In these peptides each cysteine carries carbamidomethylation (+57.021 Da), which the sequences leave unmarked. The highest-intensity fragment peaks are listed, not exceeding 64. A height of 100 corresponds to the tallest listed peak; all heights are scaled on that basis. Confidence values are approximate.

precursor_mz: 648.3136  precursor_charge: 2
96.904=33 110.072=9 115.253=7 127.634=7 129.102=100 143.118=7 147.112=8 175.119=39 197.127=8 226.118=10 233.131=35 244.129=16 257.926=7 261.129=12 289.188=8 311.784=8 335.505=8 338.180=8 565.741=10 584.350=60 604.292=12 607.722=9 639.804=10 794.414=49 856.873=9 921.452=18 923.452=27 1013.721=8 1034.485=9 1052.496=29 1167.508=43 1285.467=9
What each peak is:
175.119	y1 +R
338.180	y2 +Y
794.414	y7
923.452	y8 +E
1052.496	y9 +E
1167.508	y10 +D
244.129	b2 +KD
1034.485	y9-H2O
226.118	b2-H2O
639.804	precursor-NH3++
Sequence: KDEEGAQSLYR
Certainty: firm, 99%
Modified residues: none
Molecular formula: C54H86N16O21
Precursor error: -2.1 ppm
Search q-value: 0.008
Neutral mass: 1294.613 Da
Residues whose order the peaks leave open: G5-L9

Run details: Sample conditions: organism: cyanobacterial consortium (Candidatus Phormidium alkaliphilum with heterotrophic bacteria); material: cell pellet; treatment: 13C-bicarbonate (2% 13C); setting: stirred photobioreactor, 16:8 h light:dark. Proteins were cut into peptides with trypsin. The instrument was Q Exactive, and the fragmentation method was HCD.